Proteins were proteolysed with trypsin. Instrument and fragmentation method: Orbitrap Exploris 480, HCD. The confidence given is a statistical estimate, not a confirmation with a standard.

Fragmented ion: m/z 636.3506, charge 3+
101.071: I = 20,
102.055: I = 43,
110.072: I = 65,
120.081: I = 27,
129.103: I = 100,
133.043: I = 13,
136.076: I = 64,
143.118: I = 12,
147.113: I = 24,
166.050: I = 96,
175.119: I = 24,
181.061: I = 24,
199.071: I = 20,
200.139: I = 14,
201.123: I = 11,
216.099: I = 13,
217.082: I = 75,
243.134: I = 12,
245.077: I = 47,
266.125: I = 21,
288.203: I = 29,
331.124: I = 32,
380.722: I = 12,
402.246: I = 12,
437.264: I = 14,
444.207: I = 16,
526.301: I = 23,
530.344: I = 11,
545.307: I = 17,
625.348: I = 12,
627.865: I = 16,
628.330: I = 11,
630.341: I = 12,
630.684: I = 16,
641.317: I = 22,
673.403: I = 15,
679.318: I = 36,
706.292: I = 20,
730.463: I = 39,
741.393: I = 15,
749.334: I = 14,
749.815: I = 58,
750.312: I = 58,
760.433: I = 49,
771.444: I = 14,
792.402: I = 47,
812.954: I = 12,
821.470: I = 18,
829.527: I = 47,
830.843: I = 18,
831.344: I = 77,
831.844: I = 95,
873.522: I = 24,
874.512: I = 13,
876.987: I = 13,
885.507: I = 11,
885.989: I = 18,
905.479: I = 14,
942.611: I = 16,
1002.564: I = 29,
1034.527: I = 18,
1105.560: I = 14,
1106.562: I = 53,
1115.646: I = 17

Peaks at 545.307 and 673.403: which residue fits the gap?
The spacing of 128.096 matches lysine (K), whose residue mass is 128.095.

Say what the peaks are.
175.119	y1
288.203	y2
545.307	y4
673.403	y5
760.433	y6
380.722	y6++
873.522	y7
437.264	y7++
1002.564	y8
1115.646	y9
821.470	y14++
885.507	y15++
266.125	b2
679.318	b6
792.402	b7
905.479	b8
1034.527	b9
812.954	y14-NH3++
876.987	y15-NH3++
630.341	precursor-H2O+++
630.684	precursor-NH3+++
101.071	immonium Q
102.055	immonium E
110.072	immonium H

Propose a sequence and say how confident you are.
1. HQQEGVILELSKEQIR, probability 0.99

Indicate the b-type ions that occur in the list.
b2, b6, b7, b8 and b9.